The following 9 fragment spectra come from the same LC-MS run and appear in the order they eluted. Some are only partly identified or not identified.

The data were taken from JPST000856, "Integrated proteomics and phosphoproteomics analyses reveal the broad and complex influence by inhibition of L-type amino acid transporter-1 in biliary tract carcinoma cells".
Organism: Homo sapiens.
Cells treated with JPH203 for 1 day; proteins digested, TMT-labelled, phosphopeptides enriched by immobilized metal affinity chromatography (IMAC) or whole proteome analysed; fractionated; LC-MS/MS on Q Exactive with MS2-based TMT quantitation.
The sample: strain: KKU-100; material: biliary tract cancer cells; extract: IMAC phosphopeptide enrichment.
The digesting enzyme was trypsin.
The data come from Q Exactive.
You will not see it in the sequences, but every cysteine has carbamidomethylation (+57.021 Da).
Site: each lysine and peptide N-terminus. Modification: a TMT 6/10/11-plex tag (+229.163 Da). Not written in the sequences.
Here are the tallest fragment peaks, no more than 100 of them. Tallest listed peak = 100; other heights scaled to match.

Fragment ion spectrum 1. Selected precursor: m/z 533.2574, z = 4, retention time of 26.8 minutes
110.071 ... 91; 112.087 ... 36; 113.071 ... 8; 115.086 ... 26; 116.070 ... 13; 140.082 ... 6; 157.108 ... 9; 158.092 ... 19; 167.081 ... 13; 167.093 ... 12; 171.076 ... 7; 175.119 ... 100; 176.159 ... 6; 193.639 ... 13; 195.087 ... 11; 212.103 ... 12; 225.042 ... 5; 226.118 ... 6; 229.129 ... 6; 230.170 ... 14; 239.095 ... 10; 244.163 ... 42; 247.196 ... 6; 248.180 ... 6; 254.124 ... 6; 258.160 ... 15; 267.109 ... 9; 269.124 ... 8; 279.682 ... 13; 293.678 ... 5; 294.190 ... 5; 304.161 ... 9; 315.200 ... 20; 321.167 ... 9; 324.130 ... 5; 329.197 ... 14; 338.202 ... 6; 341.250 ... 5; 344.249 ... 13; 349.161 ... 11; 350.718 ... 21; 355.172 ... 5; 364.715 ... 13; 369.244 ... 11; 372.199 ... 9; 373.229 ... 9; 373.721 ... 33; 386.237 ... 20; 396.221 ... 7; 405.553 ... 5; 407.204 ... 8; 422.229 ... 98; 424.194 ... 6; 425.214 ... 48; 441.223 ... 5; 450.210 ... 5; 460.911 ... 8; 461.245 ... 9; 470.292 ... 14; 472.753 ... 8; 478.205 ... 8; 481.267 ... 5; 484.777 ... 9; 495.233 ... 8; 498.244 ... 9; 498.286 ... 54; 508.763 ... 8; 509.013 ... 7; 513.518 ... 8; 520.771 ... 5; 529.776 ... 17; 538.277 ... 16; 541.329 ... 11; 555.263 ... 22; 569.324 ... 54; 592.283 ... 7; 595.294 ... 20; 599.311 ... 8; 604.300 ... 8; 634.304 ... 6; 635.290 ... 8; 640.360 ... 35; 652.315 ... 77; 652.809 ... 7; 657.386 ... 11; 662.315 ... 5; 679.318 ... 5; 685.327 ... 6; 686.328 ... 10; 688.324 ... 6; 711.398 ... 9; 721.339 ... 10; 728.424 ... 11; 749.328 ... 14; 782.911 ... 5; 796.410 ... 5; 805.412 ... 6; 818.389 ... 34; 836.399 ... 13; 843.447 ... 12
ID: REAAAN(deam)T(ph)NRPSPGGHER
Reliability: 0.90
Alternatives: nothing close
Species: Homo sapiens | Order not shown by the fragments: T7-R9, P10-S11
Ions assigned: [(175.119, "y1"), (422.229, "b6 2+"), (110.071, "imm H"), (652.315, "y6"), (498.286, "b2-NH3"), (569.324, "b3-NH3"), (112.087, "imm R-NH3"), (640.360, "b4-NH3"), (818.389, "y8-H2O"), (555.263, "y5"), (595.294, "y11-H3PO4 2+"), (158.092, "y1-NH3"), (258.160, "b2 2+"), (230.170, "tag ion"), (329.197, "b4 2+"), (193.639, "b1 2+"), (836.399, "y8"), (364.715, "b5 2+"), (212.103, "internal PGG"), (843.447, "b6"), (167.093, "internal GH-CO"), (195.087, "internal GH"), (657.386, "b4"), (349.161, "internal PGGH"), (728.424, "b5"), (721.339, "y7-H2O"), (157.108, "y1-H2O"), (711.398, "b5-NH3"), (498.244, "y4"), (267.109, "internal HE"), (304.161, "y2"), (478.205, "internal PGGHE"), (635.290, "y6-NH3"), (508.763, "p-H3PO4 4+"), (652.809, "y12-H3PO4 2+"), (509.013, "p-H3PO4 4+ iso1"), (424.194, "y3-NH3"), (688.324, "y13-H3PO4 2+"), (634.304, "y6-H2O"), (293.678, "b3 2+"), (796.410, "b14-H3PO4 2+"), (324.130, "internal GHE"), (520.771, "b8-H3PO4 2+"), (441.223, "y3")]

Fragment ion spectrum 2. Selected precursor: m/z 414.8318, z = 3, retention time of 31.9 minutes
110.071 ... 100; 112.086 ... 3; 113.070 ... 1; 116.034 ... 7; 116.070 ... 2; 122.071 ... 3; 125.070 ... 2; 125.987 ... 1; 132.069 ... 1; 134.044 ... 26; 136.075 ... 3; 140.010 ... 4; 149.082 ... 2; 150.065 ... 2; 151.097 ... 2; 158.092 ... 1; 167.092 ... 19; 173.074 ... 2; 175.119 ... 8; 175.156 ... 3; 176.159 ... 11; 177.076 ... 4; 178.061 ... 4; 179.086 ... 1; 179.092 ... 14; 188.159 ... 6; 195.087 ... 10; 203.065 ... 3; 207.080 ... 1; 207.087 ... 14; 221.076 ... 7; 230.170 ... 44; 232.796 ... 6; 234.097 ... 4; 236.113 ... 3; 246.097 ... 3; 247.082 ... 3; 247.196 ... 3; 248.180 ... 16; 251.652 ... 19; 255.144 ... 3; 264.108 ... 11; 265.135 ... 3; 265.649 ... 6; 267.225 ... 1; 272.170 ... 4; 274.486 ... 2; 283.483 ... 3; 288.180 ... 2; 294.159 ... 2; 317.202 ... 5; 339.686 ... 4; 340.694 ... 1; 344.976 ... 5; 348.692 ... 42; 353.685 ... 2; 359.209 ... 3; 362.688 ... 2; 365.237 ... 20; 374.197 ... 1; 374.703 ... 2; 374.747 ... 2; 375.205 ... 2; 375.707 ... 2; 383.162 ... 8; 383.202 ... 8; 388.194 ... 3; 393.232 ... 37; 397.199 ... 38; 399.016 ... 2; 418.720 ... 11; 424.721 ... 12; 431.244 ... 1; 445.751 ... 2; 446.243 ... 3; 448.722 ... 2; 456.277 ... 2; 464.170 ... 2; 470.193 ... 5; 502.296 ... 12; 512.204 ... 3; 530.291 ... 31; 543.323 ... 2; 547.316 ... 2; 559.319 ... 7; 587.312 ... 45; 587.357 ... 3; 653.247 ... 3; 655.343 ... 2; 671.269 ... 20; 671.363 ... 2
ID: YHGHS(ph)MSD
Reliability: 0.98
Alternatives: nothing close
Order not shown by the fragments: S5-M6
Ions assigned: [(110.071, "imm H"), (587.312, "b3"), (230.170, "tag ion"), (397.199, "b5-H3PO4 2+"), (393.232, "b1"), (530.291, "b2"), (134.044, "y1"), (365.237, "a1"), (167.092, "internal HG-CO"), (502.296, "a2"), (195.087, "internal HG"), (116.034, "y1-H2O"), (221.076, "y2"), (559.319, "a3"), (265.649, "b2 2+"), (203.065, "y2-H2O"), (136.075, "imm Y"), (362.688, "b4 2+"), (294.159, "b3 2+"), (353.685, "b4-H2O 2+")]

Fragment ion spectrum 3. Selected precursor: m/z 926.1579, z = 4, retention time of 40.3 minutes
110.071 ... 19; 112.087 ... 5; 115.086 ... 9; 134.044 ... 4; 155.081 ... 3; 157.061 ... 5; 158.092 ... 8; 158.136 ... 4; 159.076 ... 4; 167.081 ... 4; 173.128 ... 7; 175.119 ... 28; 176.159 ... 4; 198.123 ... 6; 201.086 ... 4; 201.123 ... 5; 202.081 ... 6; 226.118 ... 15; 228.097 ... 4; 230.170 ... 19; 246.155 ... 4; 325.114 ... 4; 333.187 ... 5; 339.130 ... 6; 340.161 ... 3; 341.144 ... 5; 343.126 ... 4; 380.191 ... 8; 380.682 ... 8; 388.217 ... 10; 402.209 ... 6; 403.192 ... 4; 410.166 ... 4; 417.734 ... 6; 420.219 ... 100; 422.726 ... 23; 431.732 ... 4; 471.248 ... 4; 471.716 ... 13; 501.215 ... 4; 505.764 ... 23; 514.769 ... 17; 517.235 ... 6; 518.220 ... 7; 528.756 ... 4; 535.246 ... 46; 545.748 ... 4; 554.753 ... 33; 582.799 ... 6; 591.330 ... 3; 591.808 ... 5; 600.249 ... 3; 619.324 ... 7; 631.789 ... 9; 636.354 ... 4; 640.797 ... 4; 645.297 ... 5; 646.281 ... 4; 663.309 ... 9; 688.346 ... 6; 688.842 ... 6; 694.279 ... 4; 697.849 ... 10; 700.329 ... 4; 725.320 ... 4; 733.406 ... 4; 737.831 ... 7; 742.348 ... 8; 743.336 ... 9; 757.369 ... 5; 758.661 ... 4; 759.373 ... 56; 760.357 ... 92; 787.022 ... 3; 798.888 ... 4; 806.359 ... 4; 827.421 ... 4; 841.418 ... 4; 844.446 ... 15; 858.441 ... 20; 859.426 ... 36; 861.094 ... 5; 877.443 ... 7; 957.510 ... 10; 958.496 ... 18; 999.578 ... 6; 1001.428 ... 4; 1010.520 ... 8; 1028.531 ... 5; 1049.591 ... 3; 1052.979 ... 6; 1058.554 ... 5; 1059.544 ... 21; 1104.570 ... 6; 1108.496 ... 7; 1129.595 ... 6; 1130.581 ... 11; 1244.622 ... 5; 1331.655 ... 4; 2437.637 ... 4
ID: SSSQRS(ph)PSPGPNHTSNSSNAS(ph)NATVVPQN(deam)SSAR picked at isotope +1
Reliability: 0.90
Alternatives: nothing close
Species: Homo sapiens | Order not shown by the fragments: S1-Q4, P7-G10, P11-S21
Ions assigned: [(420.219, "y4"), (760.357, "y7"), (535.246, "y5"), (859.426, "y8"), (554.753, "b8-H2O 2+"), (175.119, "y1"), (422.726, "b6-H3PO4 2+"), (1059.544, "y10"), (230.170, "tag ion"), (110.071, "imm H"), (958.496, "y9"), (514.769, "b8-H3PO4 2+"), (226.118, "internal PQ"), (844.446, "b6-H3PO4"), (471.716, "b6 2+"), (1130.581, "y11"), (388.217, "b5 2+"), (663.309, "y6"), (743.336, "y7-NH3"), (631.789, "b10-H2O 2+"), (742.348, "y7-H2O"), (158.092, "y1-NH3"), (380.682, "y7 2+"), (1108.496, "b8-H2O"), (737.831, "b12-NH3 2+"), (173.128, "internal TV-CO"), (619.324, "b4"), (518.220, "y5-NH3"), (202.081, "internal SN"), (402.209, "y4-H2O"), (198.123, "internal PQ-CO"), (517.235, "y5-H2O"), (591.808, "b10-H3PO4 2+"), (645.297, "y6-H2O"), (1028.531, "b8-H3PO4"), (1244.622, "y12"), (201.123, "internal TV"), (112.087, "imm R-NH3"), (333.187, "y3"), (341.144, "internal PQN(deam)"), (806.359, "b13-NH3 2+"), (403.192, "y4-NH3"), (646.281, "y6-NH3"), (246.155, "y2"), (159.076, "internal SA"), (640.797, "b10 2+"), (841.418, "y8-H2O"), (471.248, "b7-H3PO4 2+"), (591.330, "a4"), (155.081, "internal PG")]

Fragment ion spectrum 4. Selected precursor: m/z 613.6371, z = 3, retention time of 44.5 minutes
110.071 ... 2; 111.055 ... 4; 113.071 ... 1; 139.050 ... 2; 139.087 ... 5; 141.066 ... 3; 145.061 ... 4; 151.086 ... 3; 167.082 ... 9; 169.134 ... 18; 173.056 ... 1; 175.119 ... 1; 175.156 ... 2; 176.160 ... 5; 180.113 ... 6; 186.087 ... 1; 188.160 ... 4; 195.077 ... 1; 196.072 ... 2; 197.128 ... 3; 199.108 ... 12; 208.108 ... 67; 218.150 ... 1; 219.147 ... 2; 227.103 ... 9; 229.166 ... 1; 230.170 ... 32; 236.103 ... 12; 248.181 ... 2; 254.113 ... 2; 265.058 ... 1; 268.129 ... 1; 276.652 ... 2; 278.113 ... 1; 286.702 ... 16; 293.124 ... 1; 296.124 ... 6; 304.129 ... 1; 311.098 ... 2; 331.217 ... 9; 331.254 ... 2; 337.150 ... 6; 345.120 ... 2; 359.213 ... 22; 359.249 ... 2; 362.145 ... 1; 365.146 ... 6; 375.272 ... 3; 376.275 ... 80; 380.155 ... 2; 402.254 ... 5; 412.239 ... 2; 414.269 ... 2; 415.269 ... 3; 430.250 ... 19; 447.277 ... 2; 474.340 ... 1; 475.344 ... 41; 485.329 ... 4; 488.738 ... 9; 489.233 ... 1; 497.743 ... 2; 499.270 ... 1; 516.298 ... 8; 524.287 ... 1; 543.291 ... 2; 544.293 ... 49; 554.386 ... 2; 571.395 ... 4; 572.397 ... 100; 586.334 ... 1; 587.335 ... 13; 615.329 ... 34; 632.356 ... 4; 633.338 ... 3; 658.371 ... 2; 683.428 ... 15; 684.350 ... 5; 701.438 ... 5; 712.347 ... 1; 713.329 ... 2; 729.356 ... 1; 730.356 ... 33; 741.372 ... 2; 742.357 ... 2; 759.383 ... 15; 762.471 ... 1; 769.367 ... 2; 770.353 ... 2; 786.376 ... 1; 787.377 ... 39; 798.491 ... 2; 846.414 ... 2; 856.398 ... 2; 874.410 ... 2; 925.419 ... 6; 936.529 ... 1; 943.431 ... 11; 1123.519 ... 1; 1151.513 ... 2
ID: EANAN(deam)GS(ph)SPEPVK
Reliability: 0.90
Alternatives: nothing close
Species: Homo sapiens | Order not shown by the fragments: S7-S8
Ions assigned: [(572.397, "y3"), (376.275, "y1"), (544.293, "b3"), (475.344, "y2"), (787.377, "b6"), (615.329, "b4"), (730.356, "b5"), (230.170, "tag ion"), (359.213, "b1"), (430.250, "b2"), (169.134, "internal PV-CO"), (286.702, "y3 2+"), (759.383, "a6"), (683.428, "y4-H2O"), (587.335, "a4"), (199.108, "internal PE-CO"), (943.431, "b8-H3PO4"), (227.103, "internal PE"), (331.217, "a1"), (516.298, "a3"), (701.438, "y4"), (402.254, "a2"), (145.061, "internal N(deam)G-CO"), (197.128, "internal PV"), (713.329, "b5-NH3"), (554.386, "y3-H2O"), (769.367, "b6-H2O"), (856.398, "b7-H3PO4"), (359.249, "y1-NH3"), (798.491, "y5"), (412.239, "b2-H2O"), (770.353, "b6-NH3"), (173.056, "internal N(deam)G"), (712.347, "b5-H2O"), (186.087, "internal AN")]

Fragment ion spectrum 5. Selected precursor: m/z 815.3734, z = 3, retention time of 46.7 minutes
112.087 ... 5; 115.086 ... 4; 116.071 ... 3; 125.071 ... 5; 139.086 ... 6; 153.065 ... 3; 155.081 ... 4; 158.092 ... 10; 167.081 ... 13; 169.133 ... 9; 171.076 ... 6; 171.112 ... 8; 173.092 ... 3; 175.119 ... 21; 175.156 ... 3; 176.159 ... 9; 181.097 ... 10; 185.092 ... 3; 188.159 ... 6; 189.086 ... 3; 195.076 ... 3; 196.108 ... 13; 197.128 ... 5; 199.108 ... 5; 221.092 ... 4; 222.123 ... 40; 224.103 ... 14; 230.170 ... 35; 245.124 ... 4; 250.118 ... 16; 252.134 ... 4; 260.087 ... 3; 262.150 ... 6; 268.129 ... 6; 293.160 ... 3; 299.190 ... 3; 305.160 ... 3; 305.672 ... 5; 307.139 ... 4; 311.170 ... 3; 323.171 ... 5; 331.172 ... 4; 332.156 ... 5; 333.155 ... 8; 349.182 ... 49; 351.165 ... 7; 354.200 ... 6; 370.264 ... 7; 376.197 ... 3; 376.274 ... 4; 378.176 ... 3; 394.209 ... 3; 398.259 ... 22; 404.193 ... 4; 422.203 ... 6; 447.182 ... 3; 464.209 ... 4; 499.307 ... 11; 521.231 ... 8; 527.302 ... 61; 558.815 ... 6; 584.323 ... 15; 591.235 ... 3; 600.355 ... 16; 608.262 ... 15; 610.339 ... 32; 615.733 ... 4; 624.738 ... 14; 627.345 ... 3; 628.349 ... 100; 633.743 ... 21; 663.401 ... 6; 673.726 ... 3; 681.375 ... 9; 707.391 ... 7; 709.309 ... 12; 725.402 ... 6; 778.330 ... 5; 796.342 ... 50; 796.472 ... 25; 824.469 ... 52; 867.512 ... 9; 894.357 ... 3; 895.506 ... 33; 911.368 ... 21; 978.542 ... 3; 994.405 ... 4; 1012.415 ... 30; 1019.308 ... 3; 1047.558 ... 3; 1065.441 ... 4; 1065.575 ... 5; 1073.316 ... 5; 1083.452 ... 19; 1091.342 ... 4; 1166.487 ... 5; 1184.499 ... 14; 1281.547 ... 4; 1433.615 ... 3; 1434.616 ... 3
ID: PAETPVATS(ph)PTATDSTSGDSSR
Reliability: 0.70
Alternatives: PAETPVAT(ph)SPTATDSTSGDSSR, 0.30
Species: Homo sapiens
Ions assigned for the leading candidate: [(628.349, "b4"), (527.302, "b3"), (824.469, "b6"), (796.342, "y8"), (349.182, "y3"), (230.170, "tag ion"), (895.506, "b7"), (610.339, "b4-H2O"), (1012.415, "y10"), (796.472, "a6"), (398.259, "b2"), (175.119, "y1"), (911.368, "y9"), (1083.452, "y11"), (600.355, "a4"), (608.262, "y6"), (1184.499, "y12"), (709.309, "y7"), (499.307, "a3"), (158.092, "y1-NH3"), (181.097, "internal TP-H2O"), (169.133, "internal PV-CO"), (867.512, "a7"), (521.231, "y5"), (171.112, "internal VA"), (370.264, "a2"), (707.391, "b5-H2O"), (725.402, "b5"), (262.150, "y2"), (171.076, "internal ST-H2O"), (1065.575, "b9-H3PO4"), (199.108, "internal TP"), (1166.487, "y12-H2O"), (197.128, "internal PV"), (778.330, "y8-H2O"), (332.156, "y3-NH3"), (112.087, "imm R-NH3"), (1065.441, "y11-H2O"), (245.124, "y2-NH3"), (1281.547, "y13"), (994.405, "y10-H2O"), (331.172, "y3-H2O"), (155.081, "internal AT-H2O"), (464.209, "y4"), (173.092, "internal AT"), (260.087, "internal SGD"), (978.542, "b8-H2O"), (591.235, "y6-NH3"), (189.086, "internal ST"), (447.182, "y4-NH3")]

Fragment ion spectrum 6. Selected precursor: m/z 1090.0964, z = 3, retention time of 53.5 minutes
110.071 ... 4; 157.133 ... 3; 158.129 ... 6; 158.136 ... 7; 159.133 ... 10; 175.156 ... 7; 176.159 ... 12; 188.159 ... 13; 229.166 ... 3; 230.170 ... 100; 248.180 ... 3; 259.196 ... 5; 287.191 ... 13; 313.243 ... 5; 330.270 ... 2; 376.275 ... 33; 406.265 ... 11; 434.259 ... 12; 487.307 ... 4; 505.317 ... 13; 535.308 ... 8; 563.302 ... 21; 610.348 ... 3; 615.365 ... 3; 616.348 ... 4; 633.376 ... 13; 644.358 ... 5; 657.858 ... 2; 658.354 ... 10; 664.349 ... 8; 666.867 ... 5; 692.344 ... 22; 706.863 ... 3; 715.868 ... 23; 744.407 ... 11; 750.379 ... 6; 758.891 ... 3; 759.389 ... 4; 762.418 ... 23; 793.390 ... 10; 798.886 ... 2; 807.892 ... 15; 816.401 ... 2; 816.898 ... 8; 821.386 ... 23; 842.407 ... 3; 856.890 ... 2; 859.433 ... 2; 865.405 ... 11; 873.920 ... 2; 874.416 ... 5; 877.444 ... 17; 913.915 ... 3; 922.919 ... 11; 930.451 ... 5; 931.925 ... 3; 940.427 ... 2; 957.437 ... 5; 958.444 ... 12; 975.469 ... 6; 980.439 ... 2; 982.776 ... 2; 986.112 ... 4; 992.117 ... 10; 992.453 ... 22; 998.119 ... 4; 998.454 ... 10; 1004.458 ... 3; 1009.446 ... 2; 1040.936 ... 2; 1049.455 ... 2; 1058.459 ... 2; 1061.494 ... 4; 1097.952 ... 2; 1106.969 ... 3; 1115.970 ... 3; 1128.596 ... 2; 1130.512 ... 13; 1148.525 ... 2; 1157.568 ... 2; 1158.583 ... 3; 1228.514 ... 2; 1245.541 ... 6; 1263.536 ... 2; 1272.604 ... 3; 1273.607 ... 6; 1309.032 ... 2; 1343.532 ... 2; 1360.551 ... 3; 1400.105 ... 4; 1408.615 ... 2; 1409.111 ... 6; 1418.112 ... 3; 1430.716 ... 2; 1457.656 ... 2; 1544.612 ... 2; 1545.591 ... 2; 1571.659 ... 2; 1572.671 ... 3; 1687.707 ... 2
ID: GFEEEHKDS(ph)DDDS(ph)S(ph)DDEQEK
Reliability: 0.98
Alternatives: nothing close
Species: Homo sapiens | Order not shown by the fragments: S9-D15
Ions assigned: [(230.170, "tag ion"), (376.275, "y1"), (715.868, "b8 2+"), (821.386, "b5"), (762.418, "y4"), (692.344, "b4"), (563.302, "b3"), (877.444, "y5"), (807.892, "b10-H3PO4 2+"), (505.317, "y2"), (287.191, "b1"), (633.376, "y3"), (958.444, "b6"), (434.259, "b2"), (744.407, "y4-H2O"), (865.405, "b11-H3PO4 2+"), (406.265, "a2"), (922.919, "b12-H3PO4 2+"), (793.390, "a5"), (658.354, "b7 2+"), (664.349, "a4"), (535.308, "a3"), (750.379, "b9-H3PO4 2+"), (930.451, "a6"), (259.196, "a1"), (1061.494, "y7-H3PO4"), (110.071, "imm H"), (487.307, "y2-H2O"), (616.348, "y3-NH3"), (610.348, "internal HKD"), (706.863, "b8-H2O 2+"), (615.365, "y3-H2O"), (859.433, "y5-H2O"), (940.427, "b6-H2O"), (1430.716, "b8")]

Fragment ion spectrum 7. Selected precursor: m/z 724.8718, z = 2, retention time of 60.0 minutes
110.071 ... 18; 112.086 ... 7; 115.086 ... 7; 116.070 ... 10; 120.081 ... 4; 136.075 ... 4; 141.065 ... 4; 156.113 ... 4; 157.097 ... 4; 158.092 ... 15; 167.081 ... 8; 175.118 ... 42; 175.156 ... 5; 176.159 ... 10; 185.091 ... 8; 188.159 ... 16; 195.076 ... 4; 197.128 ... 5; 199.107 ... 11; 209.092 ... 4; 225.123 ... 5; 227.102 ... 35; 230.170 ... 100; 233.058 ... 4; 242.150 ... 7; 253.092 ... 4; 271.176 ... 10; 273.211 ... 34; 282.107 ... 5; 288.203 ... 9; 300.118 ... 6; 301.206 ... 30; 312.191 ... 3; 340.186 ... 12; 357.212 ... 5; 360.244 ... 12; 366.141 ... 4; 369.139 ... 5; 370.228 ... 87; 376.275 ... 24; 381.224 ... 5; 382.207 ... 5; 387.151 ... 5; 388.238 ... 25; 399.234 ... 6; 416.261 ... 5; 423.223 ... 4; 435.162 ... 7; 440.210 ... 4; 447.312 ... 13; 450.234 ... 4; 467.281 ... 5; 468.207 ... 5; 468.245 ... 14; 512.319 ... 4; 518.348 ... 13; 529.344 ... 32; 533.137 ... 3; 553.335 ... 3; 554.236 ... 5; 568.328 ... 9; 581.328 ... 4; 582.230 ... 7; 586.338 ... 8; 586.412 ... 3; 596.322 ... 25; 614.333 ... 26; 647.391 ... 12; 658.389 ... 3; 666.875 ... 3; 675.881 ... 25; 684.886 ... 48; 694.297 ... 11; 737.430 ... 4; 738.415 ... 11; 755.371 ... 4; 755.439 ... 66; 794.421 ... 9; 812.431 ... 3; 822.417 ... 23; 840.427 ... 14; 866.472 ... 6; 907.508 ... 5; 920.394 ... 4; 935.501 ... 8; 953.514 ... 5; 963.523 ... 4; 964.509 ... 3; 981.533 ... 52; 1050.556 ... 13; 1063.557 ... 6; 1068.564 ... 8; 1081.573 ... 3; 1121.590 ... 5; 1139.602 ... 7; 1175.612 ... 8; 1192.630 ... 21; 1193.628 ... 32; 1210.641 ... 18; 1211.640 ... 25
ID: AS(ph)PEPELQLR
Reliability: 0.99
Alternatives: nothing close
Species: Homo sapiens | Order not shown by the fragments: P3-E4
Ions assigned: [(230.170, "tag ion"), (370.228, "b2-H3PO4"), (755.439, "y6"), (981.533, "y8"), (175.118, "y1"), (227.102, "internal PE"), (273.211, "a1"), (529.344, "y4"), (301.206, "b1"), (596.322, "b4-H3PO4"), (675.881, "p-H3PO4 2+"), (822.417, "b6-H3PO4"), (158.092, "y1-NH3"), (468.245, "internal PELQ"), (1050.556, "y9-H3PO4"), (340.186, "internal PEL"), (738.415, "y6-NH3"), (199.107, "internal PE-CO"), (694.297, "b4"), (271.176, "y2-NH3"), (288.203, "y2"), (935.501, "b7-H3PO4"), (242.150, "internal LQ"), (112.086, "imm R-NH3"), (399.234, "y3-NH3"), (866.472, "y7-H2O"), (1063.557, "b8-H3PO4"), (468.207, "b2"), (467.281, "b3-H3PO4"), (416.261, "y3"), (440.210, "a2"), (581.328, "internal PELQL"), (963.523, "y8-H2O"), (920.394, "b6"), (737.430, "y6-H2O"), (512.319, "y4-NH3"), (209.092, "internal PE-H2O"), (964.509, "y8-NH3"), (658.389, "y5")]

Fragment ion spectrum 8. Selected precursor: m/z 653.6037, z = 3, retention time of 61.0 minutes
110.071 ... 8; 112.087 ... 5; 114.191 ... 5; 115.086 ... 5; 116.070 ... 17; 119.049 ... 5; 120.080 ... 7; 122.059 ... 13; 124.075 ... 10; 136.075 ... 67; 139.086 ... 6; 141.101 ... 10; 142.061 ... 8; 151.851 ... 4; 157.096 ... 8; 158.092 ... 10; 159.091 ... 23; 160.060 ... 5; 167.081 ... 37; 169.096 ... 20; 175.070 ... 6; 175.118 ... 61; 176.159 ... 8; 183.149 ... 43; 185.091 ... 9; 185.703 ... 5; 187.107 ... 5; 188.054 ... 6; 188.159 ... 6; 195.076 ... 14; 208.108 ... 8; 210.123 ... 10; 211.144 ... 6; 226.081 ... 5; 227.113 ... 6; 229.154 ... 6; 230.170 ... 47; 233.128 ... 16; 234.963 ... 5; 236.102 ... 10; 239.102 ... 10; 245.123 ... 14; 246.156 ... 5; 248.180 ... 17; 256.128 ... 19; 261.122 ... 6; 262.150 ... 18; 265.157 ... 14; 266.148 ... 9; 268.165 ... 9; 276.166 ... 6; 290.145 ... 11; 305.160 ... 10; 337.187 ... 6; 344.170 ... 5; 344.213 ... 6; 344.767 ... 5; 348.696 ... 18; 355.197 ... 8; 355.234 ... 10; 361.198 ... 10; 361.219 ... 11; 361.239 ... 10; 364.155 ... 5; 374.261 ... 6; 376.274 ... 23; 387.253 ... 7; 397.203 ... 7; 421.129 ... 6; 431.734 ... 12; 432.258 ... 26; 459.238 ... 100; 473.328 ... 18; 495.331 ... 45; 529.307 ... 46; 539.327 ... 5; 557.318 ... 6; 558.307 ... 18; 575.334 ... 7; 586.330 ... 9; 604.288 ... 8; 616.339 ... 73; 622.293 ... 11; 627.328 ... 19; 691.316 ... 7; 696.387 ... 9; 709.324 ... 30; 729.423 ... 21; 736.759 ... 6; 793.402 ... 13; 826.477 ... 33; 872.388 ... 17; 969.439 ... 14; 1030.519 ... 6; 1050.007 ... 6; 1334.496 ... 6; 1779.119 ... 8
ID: GGDVS(ph)PS(ph)PYSSSSWR picked at isotope +1
Reliability: 0.99
Alternatives: nothing close
Species: Homo sapiens | Order not shown by the fragments: G1-G2, S5-S7
Ions assigned: [(459.238, "b3"), (136.075, "imm Y"), (175.118, "y1"), (230.170, "tag ion"), (709.324, "y6"), (159.091, "imm W"), (627.328, "b5-H3PO4"), (558.307, "b4"), (872.388, "y7"), (969.439, "y8"), (622.293, "y5"), (158.092, "y1-NH3"), (361.198, "y2"), (604.288, "y5-H2O"), (691.316, "y6-H2O"), (344.213, "b2"), (344.170, "y2-NH3"), (112.087, "imm R-NH3")]

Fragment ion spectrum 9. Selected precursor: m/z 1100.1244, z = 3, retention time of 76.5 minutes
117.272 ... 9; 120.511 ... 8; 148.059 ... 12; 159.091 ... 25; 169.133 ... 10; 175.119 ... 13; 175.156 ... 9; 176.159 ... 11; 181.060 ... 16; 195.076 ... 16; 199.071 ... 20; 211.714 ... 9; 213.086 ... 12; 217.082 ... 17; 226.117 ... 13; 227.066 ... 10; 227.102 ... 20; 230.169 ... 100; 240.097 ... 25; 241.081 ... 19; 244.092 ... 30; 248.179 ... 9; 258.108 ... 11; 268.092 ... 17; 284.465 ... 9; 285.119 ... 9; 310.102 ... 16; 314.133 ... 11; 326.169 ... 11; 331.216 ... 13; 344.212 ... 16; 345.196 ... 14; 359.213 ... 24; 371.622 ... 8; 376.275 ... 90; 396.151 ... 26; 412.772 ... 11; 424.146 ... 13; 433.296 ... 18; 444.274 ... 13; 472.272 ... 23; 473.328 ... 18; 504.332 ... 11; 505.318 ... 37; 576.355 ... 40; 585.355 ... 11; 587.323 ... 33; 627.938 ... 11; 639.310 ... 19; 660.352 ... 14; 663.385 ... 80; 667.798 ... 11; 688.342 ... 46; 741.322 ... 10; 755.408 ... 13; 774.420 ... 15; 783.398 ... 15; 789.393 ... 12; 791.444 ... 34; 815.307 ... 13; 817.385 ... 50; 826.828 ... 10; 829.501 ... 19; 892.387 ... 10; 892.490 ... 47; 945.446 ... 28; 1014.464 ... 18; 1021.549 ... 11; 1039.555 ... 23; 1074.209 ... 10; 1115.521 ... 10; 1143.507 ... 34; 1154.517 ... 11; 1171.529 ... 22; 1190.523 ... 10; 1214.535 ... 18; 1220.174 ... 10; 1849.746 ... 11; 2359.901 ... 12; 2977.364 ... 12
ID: NQSEEQS(ph)EAS(ph)S(ph)EQLDQFTQSAEK
Reliability: 0.98
Alternatives: nothing close
Species: Homo sapiens | Order not shown by the fragments: S3-E4, S7-Q16
Ions assigned: [(230.169, "tag ion"), (376.275, "y1"), (663.385, "y4"), (817.385, "b5"), (892.490, "y6"), (688.342, "b4"), (576.355, "y3"), (505.318, "y2"), (791.444, "y5"), (1143.507, "b8-H3PO4"), (945.446, "b6"), (1039.555, "y7"), (472.272, "b2"), (1214.535, "b9-H3PO4"), (1014.464, "b7-H3PO4"), (344.212, "b1"), (774.420, "y5-NH3"), (660.352, "a4"), (444.274, "a2"), (789.393, "a5"), (1021.549, "y7-H2O")]